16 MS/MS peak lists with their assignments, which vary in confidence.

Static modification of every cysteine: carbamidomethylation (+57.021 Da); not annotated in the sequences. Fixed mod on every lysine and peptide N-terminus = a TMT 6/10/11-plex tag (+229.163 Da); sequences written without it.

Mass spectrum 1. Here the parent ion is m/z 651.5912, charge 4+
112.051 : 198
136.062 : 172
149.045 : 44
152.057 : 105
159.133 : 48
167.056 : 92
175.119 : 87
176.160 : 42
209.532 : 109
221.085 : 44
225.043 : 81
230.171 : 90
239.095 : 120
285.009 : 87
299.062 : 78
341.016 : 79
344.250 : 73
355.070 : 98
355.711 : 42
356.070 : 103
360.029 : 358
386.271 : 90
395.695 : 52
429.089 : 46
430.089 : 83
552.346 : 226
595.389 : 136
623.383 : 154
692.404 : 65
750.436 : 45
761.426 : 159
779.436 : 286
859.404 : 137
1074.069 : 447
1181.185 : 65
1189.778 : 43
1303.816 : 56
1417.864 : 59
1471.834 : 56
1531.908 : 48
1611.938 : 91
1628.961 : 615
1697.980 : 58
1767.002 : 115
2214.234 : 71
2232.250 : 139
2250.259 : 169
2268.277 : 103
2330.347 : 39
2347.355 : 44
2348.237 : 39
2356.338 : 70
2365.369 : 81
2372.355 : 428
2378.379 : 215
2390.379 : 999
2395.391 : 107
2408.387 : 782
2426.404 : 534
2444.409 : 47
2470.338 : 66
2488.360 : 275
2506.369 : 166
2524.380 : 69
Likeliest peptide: RPS[Phospho]ASS[Phospho]PNNNTAAKGKR
Chance of being right: 60%
Next best: RPSAS[Phospho]S[Phospho]PNNNTAAKGKR (35%)
Measured neutral mass: 2602.336 Da
Matched peaks for the leading candidate: 175.119 y1+ | 230.171 intact tag | 355.711 b5-H3PO4++ | 386.271 b1+ | 395.695 b5-H2O++ | 552.346 b3-H3PO4+ | 595.389 y7++ | 623.383 b4-H3PO4+ | 1189.778 y7+ | 1303.816 y8+ | 1417.864 y9+ | 1531.908 y10+ | 1611.938 y11-NH3+ | 1628.961 y11+ | 1697.980 y12-H3PO4+

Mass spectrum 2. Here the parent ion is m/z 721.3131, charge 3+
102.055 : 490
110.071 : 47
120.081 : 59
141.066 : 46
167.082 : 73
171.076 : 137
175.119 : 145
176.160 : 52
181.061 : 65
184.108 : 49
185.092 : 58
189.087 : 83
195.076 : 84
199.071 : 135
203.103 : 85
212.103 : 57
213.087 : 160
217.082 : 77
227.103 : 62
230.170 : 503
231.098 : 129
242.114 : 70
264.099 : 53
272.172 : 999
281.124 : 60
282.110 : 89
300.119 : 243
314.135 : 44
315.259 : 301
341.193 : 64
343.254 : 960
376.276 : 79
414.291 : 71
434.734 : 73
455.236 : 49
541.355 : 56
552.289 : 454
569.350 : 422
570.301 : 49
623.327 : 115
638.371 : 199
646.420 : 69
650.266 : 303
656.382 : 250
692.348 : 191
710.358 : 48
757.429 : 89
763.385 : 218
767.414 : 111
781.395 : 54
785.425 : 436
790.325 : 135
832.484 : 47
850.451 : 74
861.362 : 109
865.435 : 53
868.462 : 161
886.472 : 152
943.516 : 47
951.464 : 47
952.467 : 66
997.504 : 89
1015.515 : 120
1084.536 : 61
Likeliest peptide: IPESETES[Phospho]TASAPNS[Phospho]PR
Chance of being right: 45%
Next best: IPESETESTAS[Phospho]APNS[Phospho]PR (25%); IPESETEST[Phospho]ASAPNS[Phospho]PR (25%)
Measured neutral mass: 2160.917 Da
Matched peaks for the leading candidate: 102.055 imm. E | 175.119 y1+ | 184.108 int. PN-CO | 189.087 int. ES-CO | 199.071 int. ES-H2O | 203.103 int. ET-CO | 212.103 int. PN | 213.087 int. ET-H2O | 217.082 int. ES | 227.103 int. PE | 230.170 intact tag | 231.098 int. ET | 272.172 y2+ | 314.135 int. PES | 315.259 a1+ | 341.193 y3-H3PO4+ | 343.254 b1+ | 455.236 y4-H3PO4+ | 541.355 a3+ | 552.289 y5-H3PO4+ | 569.350 b3+ | 623.327 y6-H3PO4+ | 638.371 b4-H2O+ | 650.266 y5+ | 656.382 b4+ | 710.358 y7-H3PO4+ | 757.429 a5+ | 767.414 b5-H2O+ | 781.395 y8-H3PO4+ | 785.425 b5+ | 790.325 y7-H2O+ | 861.362 y8-H2O+ | 868.462 b6-H2O+ | 886.472 b6+ | 997.504 b7-H2O+ | 1015.515 b7+ | 1084.536 b8-H3PO4+

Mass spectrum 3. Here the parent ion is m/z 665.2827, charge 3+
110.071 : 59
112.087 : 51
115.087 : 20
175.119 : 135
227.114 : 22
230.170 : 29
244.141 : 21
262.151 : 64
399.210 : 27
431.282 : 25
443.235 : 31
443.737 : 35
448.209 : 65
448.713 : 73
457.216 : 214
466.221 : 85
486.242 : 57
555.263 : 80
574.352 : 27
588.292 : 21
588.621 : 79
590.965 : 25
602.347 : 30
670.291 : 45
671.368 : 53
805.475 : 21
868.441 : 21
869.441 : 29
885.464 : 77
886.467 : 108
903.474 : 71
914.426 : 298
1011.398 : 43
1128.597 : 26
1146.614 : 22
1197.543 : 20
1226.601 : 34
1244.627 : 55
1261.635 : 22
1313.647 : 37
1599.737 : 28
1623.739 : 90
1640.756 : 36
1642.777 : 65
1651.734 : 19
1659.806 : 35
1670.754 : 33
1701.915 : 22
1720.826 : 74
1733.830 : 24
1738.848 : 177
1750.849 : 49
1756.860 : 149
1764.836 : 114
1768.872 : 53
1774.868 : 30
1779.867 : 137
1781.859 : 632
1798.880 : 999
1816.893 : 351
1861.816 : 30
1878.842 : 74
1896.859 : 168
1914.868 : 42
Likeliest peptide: SRES[Phospho]VDSRDS[Phospho]SHSR
Chance of being right: 85%
Next best: S[Phospho]RESVDSRDS[Phospho]SHSR (10%)
Precursor mass error: +0.4 ppm
Measured neutral mass: 1992.826 Da
Matched peaks for the leading candidate: 110.071 imm. H | 112.087 imm. R-NH3 | 175.119 y1+ | 230.170 intact tag | 244.141 y2-H2O+ | 262.151 y2+ | 399.210 y3+ | 443.235 b6-H3PO4++ | 443.737 b6-H3PO4++ iso1 | 457.216 y8-H3PO4++ | 486.242 y4+ | 555.263 y5-H3PO4+ | 574.352 a3+ | 602.347 b3+ | 670.291 y6-H3PO4+ | 671.368 b4-H3PO4+ | 885.464 b6-H3PO4+ | 1011.398 y8+ | 1128.597 b8-H3PO4+

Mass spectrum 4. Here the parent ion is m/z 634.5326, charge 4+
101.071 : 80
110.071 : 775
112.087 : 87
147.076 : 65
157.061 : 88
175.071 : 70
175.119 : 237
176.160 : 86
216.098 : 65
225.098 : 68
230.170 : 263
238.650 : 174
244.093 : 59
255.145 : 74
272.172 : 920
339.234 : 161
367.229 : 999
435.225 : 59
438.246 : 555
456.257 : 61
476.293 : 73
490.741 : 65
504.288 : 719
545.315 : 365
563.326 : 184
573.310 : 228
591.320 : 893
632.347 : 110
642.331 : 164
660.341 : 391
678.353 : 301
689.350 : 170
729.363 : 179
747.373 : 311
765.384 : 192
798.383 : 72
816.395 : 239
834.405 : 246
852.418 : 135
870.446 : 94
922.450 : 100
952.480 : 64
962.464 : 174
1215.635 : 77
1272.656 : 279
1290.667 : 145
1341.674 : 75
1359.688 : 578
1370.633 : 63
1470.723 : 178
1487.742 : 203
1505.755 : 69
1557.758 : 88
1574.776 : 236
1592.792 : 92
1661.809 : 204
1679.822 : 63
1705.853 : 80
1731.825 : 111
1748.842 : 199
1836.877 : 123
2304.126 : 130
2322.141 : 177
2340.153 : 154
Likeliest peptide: HHSSSSQSGSSIQRHS[Phospho]PS[Phospho]PR
Chance of being right: 40%
Next best: HHSSSSQS[Phospho]GSSIQRHSPS[Phospho]PR (25%); HHSSSSQS[Phospho]GSSIQRHS[Phospho]PSPR (5%); HHSSSSQSGS[Phospho]SIQRHSPS[Phospho]PR (5%); something unlisted (25%)
Measured neutral mass: 2534.101 Da
Matched peaks for the leading candidate: 101.071 imm. Q | 110.071 imm. H | 112.087 imm. R-NH3 | 147.076 int. SS-CO | 157.061 int. SS-H2O | 175.071 int. SS | 175.119 y1+ | 216.098 int. SQ | 225.098 int. HS | 230.170 intact tag | 255.145 y2-NH3+ | 272.172 y2+ | 339.234 a1+ | 367.229 b1+ | 438.246 y4-H3PO4+ | 476.293 a2+ | 490.741 b7++ | 504.288 b2+ | 563.326 a3+ | 573.310 b3-H2O+ | 591.320 b3+ | 660.341 b4-H2O+ | 678.353 b4+ | 747.373 b5-H2O+ | 765.384 b5+ | 834.405 b6-H2O+ | 852.418 b6+ | 962.464 b7-H2O+ | 1370.633 y12-H3PO4+

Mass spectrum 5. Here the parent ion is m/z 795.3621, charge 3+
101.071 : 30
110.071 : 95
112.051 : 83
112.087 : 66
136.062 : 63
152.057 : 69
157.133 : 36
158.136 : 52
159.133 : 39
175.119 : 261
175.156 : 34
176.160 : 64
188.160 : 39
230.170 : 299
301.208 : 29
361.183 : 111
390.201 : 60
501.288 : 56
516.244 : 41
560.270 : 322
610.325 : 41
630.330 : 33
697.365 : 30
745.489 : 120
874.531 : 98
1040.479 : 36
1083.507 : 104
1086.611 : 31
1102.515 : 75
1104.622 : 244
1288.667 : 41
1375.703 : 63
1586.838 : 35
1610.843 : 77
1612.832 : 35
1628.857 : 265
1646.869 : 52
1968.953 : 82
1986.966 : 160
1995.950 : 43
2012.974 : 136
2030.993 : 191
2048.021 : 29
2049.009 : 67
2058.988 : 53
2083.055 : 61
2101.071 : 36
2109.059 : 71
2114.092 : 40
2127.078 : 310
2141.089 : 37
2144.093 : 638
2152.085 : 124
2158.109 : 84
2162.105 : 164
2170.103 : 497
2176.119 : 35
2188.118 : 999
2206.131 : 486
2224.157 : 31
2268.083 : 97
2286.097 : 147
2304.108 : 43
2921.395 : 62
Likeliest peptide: CTS[Phospho]PRSS[Phospho]DTEENVKR
Chance of being right: 70%
Next best: CTS[Phospho]PRS[Phospho]SDTEENVKR (15%); CTS[Phospho]PRSSDT[Phospho]EENVKR (5%); CT[Phospho]SPRSS[Phospho]DTEENVKR (5%)
Measured neutral mass: 2383.064 Da
Matched peaks for the leading candidate: 112.087 imm. R-NH3 | 175.119 y1+ | 230.170 intact tag | 390.201 b1+ | 560.270 b3-H3PO4+ | 610.325 y8++ | 745.489 y4+ | 874.531 y5+ | 1086.611 y7-H2O+ | 1104.622 y7+ | 1288.667 y9-H3PO4+ | 1375.703 y10-H3PO4+ | 1628.857 y12-H3PO4+

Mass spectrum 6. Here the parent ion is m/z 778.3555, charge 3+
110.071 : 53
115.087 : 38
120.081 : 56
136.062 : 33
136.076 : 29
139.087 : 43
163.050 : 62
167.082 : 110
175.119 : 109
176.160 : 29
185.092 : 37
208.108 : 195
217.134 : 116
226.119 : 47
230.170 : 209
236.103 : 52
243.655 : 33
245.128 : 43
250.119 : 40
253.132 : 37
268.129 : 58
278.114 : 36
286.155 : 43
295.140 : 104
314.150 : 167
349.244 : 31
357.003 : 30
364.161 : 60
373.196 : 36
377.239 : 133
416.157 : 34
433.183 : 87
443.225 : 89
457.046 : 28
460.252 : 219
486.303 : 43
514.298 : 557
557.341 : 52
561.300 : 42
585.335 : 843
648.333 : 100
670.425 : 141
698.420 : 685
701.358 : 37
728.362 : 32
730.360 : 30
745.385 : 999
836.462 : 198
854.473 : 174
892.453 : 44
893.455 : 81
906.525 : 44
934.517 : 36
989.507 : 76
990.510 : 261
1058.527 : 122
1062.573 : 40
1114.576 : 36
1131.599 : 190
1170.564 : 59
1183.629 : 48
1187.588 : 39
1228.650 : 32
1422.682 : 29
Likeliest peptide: FHALSS[Phospho]PQS[Phospho]PFPSTPTSR
Chance of being right: 85%
Next best: FHALS[Phospho]SPQS[Phospho]PFPSTPTSR (10%)
Precursor mass error: -2.0 ppm
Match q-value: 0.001
Measured neutral mass: 2332.045 Da
Matched peaks for the leading candidate: 110.071 imm. H | 120.081 imm. F | 167.082 int. PS-H2O | 175.119 y1+ | 185.092 int. PS | 226.119 int. PQ | 230.170 intact tag | 245.128 y2-NH3+ | 349.244 a1+ | 373.196 y7++ | 377.239 b1+ | 443.225 y4-NH3+ | 460.252 y4+ | 486.303 a2+ | 514.298 b2+ | 557.341 a3+ | 561.300 y5+ | 585.335 b3+ | 648.333 y6+ | 670.425 a4+ | 698.420 b4+ | 728.362 y7-NH3+ | 745.385 y7+ | 854.473 b6-H3PO4+ | 892.453 y8+ | 989.507 y9+ | 1058.527 y10-H3PO4+

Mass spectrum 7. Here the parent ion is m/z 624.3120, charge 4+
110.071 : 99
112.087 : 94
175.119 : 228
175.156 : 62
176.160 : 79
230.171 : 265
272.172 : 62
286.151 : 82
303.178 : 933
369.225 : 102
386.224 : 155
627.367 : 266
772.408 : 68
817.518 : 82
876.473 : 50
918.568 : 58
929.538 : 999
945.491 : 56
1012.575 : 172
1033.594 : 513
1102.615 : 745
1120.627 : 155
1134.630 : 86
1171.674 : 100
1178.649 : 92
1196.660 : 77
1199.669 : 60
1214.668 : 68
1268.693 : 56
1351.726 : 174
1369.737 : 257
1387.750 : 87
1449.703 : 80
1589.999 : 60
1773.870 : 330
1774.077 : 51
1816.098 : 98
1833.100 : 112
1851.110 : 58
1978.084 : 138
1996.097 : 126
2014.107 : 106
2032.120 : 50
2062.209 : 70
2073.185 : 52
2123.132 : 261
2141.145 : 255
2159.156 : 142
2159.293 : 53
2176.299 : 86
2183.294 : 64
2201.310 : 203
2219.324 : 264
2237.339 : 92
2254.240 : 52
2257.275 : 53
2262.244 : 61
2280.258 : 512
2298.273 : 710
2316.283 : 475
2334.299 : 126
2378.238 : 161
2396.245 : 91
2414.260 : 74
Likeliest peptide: TKETDS[Phospho]PST[Phospho]PGKDQR
Chance of being right: 70%
Next best: TKETDSPS[Phospho]T[Phospho]PGKDQR (25%)
Measured neutral mass: 2493.219 Da
Matched peaks for the leading candidate: 112.087 imm. R-NH3 | 175.119 y1+ | 230.171 intact tag | 286.151 y2-NH3+ | 303.178 y2+ | 627.367 int. PGKD | 817.518 b3+ | 918.568 b4+ | 929.538 y6+ | 1012.575 y7-H3PO4+ | 1033.594 b5+ | 1102.615 b6-H3PO4+ | 1196.660 y9-H3PO4+ | 1199.669 b7-H3PO4+

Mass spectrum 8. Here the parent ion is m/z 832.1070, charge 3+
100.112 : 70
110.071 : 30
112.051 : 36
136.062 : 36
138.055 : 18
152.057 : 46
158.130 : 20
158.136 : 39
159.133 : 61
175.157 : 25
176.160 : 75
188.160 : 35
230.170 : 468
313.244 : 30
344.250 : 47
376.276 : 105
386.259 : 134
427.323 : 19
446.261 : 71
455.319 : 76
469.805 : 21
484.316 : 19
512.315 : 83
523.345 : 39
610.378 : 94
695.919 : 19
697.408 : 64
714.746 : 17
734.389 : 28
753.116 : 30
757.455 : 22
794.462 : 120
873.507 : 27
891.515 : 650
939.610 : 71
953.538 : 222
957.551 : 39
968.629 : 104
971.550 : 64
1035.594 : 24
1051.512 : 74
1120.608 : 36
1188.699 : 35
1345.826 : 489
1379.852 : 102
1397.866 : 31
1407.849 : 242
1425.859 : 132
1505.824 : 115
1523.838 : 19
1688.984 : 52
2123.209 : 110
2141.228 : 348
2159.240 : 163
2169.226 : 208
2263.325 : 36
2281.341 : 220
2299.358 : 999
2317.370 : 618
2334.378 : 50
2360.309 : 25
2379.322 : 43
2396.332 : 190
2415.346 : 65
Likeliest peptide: RGS[Phospho]VSSVS[Phospho]PKPPSSFK
Chance of being right: 40%
Next best: RGSVSS[Phospho]VS[Phospho]PKPPSSFK (30%); RGSVS[Phospho]SVS[Phospho]PKPPSSFK (20%)
Measured neutral mass: 2493.299 Da
Matched peaks for the leading candidate: 230.170 intact tag | 376.276 y1+ | 446.261 y6++ | 512.315 b3-H3PO4+ | 523.345 y2+ | 610.378 y3+ | 697.408 y4+ | 757.455 y10-H3PO4++ | 794.462 y5+ | 873.507 y6-H2O+ | 891.515 y6+ | 1051.512 b8-H3PO4+ | 1345.826 y8+ | 1505.824 b10-H3PO4+

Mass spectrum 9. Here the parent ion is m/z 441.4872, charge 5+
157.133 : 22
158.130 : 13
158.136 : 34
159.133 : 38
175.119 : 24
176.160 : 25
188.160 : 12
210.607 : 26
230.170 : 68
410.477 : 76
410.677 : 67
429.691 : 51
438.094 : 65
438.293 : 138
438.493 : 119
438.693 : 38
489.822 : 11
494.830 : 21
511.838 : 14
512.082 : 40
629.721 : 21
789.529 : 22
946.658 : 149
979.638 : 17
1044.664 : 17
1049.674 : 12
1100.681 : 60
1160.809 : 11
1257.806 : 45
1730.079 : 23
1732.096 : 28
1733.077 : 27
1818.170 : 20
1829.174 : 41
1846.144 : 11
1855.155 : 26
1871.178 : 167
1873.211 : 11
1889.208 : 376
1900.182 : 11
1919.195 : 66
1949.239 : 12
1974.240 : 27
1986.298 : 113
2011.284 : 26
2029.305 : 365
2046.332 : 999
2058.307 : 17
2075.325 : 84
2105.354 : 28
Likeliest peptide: GKVGRPTASKASK
Chance of being right: 60%
Next best: something unlisted (40%)
Measured neutral mass: 2202.400 Da
Matched peaks: 230.170 intact tag | 489.822 y5++ | 1049.674 y6+ | 1900.182 y12-NH3+

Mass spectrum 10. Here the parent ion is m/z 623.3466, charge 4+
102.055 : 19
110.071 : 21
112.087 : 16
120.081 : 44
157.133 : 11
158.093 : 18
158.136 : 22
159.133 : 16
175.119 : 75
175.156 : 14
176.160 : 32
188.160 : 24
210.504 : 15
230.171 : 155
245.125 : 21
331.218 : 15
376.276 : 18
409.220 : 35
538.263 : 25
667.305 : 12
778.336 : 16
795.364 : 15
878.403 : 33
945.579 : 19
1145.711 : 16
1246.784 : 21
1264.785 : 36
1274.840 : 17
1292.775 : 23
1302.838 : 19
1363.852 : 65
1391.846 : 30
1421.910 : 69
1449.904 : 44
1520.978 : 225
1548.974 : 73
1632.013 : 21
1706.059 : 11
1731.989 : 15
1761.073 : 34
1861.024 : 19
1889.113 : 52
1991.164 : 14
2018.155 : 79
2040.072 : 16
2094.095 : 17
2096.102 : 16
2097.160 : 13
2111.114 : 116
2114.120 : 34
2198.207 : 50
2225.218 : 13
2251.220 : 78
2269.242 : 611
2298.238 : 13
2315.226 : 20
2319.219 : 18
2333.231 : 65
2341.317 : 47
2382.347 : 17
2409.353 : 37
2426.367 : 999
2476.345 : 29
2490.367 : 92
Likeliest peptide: TAKGEKFVM[Oxidation]QEEFSR
Chance of being right: 90%
Precursor mass error: +0.6 ppm
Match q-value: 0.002
Measured neutral mass: 2489.357 Da
Matched peaks: 102.055 imm. E | 112.087 imm. R-NH3 | 120.081 imm. F | 158.093 y1-NH3+ | 175.119 y1+ | 230.171 intact tag | 245.125 y2-NH3+ | 331.218 b1+ | 409.220 y3+ | 538.263 y4+ | 667.305 y5+ | 778.336 y6-NH3+ | 795.364 y6+ | 878.403 y7-CH4SO+ | 945.579 b5+ | 1274.840 a6+ | 1302.838 b6+ | 1421.910 a7+ | 1449.904 b7+ | 1520.978 a8+ | 1548.974 b8+ | 1632.013 b9-CH4SO+ | 1889.113 b11-CH4SO+ | 2018.155 b12-CH4SO+ | 2298.238 b14-H2O+ | 2490.367 precursor+

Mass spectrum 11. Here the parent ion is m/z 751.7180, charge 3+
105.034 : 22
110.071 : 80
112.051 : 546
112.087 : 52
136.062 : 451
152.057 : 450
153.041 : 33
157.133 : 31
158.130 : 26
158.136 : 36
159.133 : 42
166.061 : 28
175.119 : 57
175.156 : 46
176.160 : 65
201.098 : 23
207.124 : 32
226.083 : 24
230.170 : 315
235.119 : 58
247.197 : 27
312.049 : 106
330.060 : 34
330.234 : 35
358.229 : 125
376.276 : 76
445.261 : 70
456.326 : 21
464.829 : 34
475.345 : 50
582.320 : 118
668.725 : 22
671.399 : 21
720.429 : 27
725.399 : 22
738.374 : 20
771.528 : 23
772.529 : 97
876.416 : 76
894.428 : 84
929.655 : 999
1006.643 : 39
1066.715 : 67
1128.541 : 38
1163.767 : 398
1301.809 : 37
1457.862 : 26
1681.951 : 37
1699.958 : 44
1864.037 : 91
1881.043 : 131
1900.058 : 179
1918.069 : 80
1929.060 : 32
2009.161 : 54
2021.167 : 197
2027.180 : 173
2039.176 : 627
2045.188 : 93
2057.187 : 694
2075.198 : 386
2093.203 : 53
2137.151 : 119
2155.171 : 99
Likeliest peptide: QSHS[Phospho]SSS[Phospho]PHPKVK
Chance of being right: 60%
Next best: QSHSS[Phospho]SS[Phospho]PHPKVK (20%); QSHS[Phospho]SS[Phospho]SPHPKVK (5%); QSHSSS[Phospho]S[Phospho]PHPKVK (5%)
Measured neutral mass: 2252.132 Da
Matched peaks for the leading candidate: 110.071 imm. H | 230.170 intact tag | 330.234 a1+ | 358.229 b1+ | 376.276 y1+ | 445.261 b2+ | 475.345 y2+ | 582.320 b3+ | 738.374 b5-H3PO4+ | 929.655 y4+ | 1066.715 y5+ | 1163.767 y6+

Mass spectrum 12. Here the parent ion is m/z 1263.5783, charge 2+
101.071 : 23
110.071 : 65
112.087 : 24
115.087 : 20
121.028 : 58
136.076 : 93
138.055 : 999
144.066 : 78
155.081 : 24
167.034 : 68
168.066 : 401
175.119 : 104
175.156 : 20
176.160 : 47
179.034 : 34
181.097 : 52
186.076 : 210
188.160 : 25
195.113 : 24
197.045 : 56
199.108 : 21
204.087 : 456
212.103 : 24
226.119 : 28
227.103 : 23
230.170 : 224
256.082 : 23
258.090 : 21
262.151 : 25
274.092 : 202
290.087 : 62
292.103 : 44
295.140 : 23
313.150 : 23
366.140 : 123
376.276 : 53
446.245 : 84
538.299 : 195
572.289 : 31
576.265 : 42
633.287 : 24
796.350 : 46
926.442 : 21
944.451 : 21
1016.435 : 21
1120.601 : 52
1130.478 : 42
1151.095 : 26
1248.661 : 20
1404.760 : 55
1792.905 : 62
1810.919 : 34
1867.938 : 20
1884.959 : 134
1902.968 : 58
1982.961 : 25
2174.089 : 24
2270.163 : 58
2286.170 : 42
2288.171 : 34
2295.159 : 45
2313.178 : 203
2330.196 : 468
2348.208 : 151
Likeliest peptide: TDGS[Phospho]IS[Phospho]GDRQPVTVADYISR
Chance of being right: 55%
Next best: T[Phospho]DGSIS[Phospho]GDRQPVTVADYISR (30%)
Measured neutral mass: 2525.142 Da
Matched peaks for the leading candidate: 101.071 imm. Q | 112.087 imm. R-NH3 | 136.076 imm. Y | 175.119 y1+ | 230.170 intact tag | 262.151 y2+ | 446.245 b2+ | 538.299 y4+ | 572.289 b4-H3PO4+ | 1120.601 y10+ | 1248.661 y11+ | 1404.760 y12+

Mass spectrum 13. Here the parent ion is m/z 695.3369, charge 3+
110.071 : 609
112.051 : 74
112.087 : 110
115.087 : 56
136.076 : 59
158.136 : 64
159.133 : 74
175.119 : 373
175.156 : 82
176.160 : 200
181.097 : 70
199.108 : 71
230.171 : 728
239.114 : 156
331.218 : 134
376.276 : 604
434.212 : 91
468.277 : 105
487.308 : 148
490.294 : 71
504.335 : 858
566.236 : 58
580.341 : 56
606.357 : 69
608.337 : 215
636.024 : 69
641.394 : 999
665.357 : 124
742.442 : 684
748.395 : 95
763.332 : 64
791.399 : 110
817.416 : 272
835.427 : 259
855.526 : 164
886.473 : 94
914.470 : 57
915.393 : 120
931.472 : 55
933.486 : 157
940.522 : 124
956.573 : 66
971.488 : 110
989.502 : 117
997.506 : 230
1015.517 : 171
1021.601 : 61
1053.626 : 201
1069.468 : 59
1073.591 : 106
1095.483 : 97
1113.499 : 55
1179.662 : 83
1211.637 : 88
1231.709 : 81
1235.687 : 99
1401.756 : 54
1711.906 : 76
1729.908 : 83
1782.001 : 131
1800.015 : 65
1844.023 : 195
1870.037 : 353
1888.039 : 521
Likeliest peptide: THS[Phospho]AGTS[Phospho]PTITHQK
Chance of being right: 80%
Next best: THS[Phospho]AGT[Phospho]SPTITHQK (20%)
Measured neutral mass: 2082.989 Da
Matched peaks for the leading candidate: 110.071 imm. H | 181.097 int. PT-H2O | 199.108 int. PT | 230.171 intact tag | 239.114 int. TH | 331.218 b1+ | 376.276 y1+ | 468.277 b2+ | 487.308 y2-NH3+ | 504.335 y2+ | 608.337 b4-H3PO4+ | 641.394 y3+ | 665.357 b5-H3PO4+ | 742.442 y4+ | 763.332 b5+ | 855.526 y5+ | 956.573 y6+ | 1053.626 y7+

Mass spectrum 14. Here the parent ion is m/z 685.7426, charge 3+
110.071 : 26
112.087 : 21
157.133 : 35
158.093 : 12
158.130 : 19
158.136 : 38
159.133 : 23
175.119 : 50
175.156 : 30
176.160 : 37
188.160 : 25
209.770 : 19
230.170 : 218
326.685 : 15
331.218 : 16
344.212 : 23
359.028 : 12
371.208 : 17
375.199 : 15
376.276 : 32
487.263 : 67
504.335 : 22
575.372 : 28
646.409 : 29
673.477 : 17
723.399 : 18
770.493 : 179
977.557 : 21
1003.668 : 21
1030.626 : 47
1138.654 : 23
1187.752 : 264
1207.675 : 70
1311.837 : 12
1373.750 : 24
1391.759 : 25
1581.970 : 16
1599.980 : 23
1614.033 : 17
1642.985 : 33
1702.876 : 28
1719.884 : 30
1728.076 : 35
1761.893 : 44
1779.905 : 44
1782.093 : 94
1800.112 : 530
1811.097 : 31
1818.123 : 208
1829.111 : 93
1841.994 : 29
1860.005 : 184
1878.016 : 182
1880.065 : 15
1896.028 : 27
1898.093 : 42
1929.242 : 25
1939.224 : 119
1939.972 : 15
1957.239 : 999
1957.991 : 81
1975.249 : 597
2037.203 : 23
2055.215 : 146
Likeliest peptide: NKS[Phospho]PSKAAQK
Chance of being right: 90%
Precursor mass error: -0.0 ppm
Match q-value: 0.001
Measured neutral mass: 2054.206 Da
Matched peaks: 230.170 intact tag | 344.212 b1+ | 376.276 y1+ | 504.335 y2+ | 575.372 y3+ | 646.409 y4+ | 673.477 a2+ | 770.493 b3-H3PO4+ | 1003.668 y5+ | 1187.752 y7+ | 1311.837 b6-H3PO4+ | 1581.970 b9-H3PO4+ | 1614.033 y9-H3PO4+ | 2055.215 precursor+

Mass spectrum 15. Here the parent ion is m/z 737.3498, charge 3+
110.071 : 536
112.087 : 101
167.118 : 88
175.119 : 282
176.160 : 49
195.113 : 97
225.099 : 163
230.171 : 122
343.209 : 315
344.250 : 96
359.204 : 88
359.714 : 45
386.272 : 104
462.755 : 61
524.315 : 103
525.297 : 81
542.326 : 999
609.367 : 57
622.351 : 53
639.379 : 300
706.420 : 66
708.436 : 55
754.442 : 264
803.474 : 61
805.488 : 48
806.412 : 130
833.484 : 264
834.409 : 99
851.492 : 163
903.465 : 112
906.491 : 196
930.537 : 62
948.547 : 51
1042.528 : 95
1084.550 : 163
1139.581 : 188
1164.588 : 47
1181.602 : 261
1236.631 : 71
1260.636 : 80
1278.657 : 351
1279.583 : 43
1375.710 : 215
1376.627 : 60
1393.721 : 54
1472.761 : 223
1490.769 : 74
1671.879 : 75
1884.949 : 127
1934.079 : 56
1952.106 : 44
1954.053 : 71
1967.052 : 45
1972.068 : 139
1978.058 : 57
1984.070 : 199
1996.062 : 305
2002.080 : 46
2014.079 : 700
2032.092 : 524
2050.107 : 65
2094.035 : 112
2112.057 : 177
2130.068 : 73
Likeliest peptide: RSS[Phospho]PPPPPSGSSSRT[Phospho]PAR
Chance of being right: 30%
Next best: RSS[Phospho]PPPPPSGSSS[Phospho]RTPAR (15%); RSS[Phospho]PPPPPSGSS[Phospho]SRTPAR (15%); RSS[Phospho]PPPPPSGS[Phospho]SSRTPAR (10%); something unlisted (30%)
Measured neutral mass: 2209.028 Da
Matched peaks for the leading candidate: 112.087 imm. R-NH3 | 175.119 y1+ | 230.171 intact tag | 343.209 y3+ | 386.272 b1+ | 542.326 b3-H3PO4+ | 639.379 b4-H3PO4+ | 806.412 a5+ | 833.484 b6-H3PO4+ | 834.409 b5+ | 930.537 b7-H3PO4+ | 1084.550 y11-H3PO4+ | 1181.602 y12-H3PO4+ | 1278.657 y13-H3PO4+ | 1279.583 y12+ | 1375.710 y14-H3PO4+ | 1376.627 y13+ | 1472.761 y15-H3PO4+

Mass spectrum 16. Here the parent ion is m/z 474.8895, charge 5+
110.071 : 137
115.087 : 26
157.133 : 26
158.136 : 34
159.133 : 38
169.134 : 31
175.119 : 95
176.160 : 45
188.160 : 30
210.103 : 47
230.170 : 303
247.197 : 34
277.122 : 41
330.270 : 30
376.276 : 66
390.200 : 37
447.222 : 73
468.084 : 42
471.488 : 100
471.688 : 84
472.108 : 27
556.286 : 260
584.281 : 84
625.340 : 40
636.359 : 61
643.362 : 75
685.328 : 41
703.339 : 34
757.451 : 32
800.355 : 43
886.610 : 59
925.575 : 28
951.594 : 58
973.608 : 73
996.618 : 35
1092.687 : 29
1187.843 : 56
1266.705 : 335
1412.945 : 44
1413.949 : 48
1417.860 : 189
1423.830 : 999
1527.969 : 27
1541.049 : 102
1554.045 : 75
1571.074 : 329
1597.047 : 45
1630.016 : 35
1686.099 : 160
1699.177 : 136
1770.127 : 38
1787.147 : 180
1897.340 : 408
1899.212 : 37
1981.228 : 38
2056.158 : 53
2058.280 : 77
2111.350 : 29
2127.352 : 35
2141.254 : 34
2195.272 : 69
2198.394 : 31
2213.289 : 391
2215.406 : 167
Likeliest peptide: SVGQRPVPGVGRPKPQPR
Chance of being right: 60%
Next best: CGHTNNLRPKKK selected as M+1 (15%); something unlisted (25%)
Measured neutral mass: 2369.411 Da
Matched peaks for the leading candidate: 175.119 y1+ | 230.170 intact tag | 471.488 precursor-NH3^5 | 471.688 precursor-NH3^5 iso1 | 757.451 b5+ | 951.594 y6+ | 1417.860 y11+

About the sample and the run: Source organism: Homo sapiens. Sorted SFTPCtdTomato+ iAEC2s on day 113; guanidinium lysis, trypsin digestion, TMT-11plex labelling, high-pH reverse-phase fractionation into 12 fractions, Fe-NTA phosphopeptide enrichment; nanoLC-MS/MS on Q Exactive HF-X with HCD. Enzymatic digestion was performed using trypsin. Analysis was carried out on Q Exactive HF-X. Peaks come from MaxQuant's processed lists, in which most multiply charged fragments are given as 1+.